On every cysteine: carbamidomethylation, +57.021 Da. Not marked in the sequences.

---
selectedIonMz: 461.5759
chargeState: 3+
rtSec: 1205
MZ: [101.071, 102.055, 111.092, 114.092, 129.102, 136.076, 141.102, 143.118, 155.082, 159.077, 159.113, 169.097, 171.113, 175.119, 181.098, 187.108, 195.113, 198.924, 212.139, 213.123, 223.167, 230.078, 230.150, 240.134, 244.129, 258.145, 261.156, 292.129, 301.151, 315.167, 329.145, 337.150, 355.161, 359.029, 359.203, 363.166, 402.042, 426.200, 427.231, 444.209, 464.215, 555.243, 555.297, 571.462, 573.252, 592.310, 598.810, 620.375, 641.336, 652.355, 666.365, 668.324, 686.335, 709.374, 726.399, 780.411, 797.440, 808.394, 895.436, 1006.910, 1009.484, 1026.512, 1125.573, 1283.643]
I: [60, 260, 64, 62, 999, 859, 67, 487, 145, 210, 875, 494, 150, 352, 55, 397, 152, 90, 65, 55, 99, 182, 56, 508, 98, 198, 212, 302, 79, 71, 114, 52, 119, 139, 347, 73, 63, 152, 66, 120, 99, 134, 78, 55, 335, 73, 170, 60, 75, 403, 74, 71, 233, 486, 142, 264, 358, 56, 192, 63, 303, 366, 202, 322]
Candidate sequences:
- VSAVNDAGPGRPSR (prob. 99%)
Modifications: none
Molecular formula: C56H95N21O20
Error: -0.3 ppm
Intensity explained: 58%
Cleavages seen: 8 of 13
Residues whose order the peaks leave open: N5-D6, G8-R11, P12-S13
Peak labels:
- y1, 175.119
- y3, 359.203
- y7, 726.399
- y8, 797.440
- y10, 1026.512
- y11, 1125.573
- y12++, 598.810
- y13, 1283.643
- b2, 187.108
- b3, 258.145
- y5-NH3, 555.297
- y6-NH3, 652.355
- y7-NH3, 709.374
- y8-NH3, 780.411
- y9-NH3, 895.436
- y10-NH3, 1009.484
- b2-H2O, 169.097
- b3-H2O, 240.134
- a2, 159.113
- a3, 230.150
- AV-CO internal, 143.118
- GP internal, 155.082
- SA internal, 159.077
- AV internal, 171.113
- ND internal, 230.078
- VND internal, 329.145

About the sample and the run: The sample was sourced from Schistosoma mansoni. Recorded for this sample: material: esophageal fragment; time: adult, 45 days after mouse infection. The proteins had been digested by trypsin.